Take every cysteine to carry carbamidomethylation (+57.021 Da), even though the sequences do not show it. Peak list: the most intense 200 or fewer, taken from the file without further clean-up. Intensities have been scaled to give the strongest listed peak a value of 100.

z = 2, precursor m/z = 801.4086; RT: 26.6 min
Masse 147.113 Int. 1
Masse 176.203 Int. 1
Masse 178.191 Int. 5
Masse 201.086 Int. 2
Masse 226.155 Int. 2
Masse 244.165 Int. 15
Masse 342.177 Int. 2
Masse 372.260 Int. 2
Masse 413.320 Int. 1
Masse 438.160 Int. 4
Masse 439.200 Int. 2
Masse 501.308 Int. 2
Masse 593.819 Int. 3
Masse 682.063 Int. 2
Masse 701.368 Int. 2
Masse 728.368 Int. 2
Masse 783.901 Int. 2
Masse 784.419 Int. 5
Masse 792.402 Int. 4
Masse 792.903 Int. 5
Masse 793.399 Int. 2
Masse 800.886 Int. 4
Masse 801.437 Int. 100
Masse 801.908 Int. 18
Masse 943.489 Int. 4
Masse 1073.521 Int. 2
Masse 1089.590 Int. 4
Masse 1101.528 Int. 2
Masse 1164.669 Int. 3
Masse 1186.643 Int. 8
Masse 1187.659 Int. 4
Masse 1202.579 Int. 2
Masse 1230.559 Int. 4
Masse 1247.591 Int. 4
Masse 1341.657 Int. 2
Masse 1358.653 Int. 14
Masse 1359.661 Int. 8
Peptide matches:
1) EATNPPVIQEEKPK plus a sodium ion in place of a proton (+21.982 Da), site not determined (probable, 90%)
Protein: Protein disulfide-isomerase A3 (PDIA3, P30101); Position in protein: 483-496; Organism: Homo sapiens; Observed mass: 1600.803 Da
Ions assigned:
ion	m/z
y1	147.11
b2	201.09
y2-H2O	226.16
y2	244.17
y3	372.26
y10 2+	593.82
y12 2+	701.37
prec-H2O 2+	792.40
prec-NH3 2+	792.90
prec-NH3 2+ 13C	793.40
y9	1089.59
y10	1186.64
b11	1230.56
b12	1358.65
b12 13C	1359.66

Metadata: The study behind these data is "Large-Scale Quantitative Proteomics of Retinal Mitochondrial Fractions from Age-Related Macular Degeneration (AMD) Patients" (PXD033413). The material is from Homo sapiens. Recorded for this sample: material: retinal pigment epithelium, organelle-enriched fraction; clinical group: early AMD (Minnesota Grading System stage 2). The proteins had been digested by trypsin. Spectra from Orbitrap Fusion Lumos.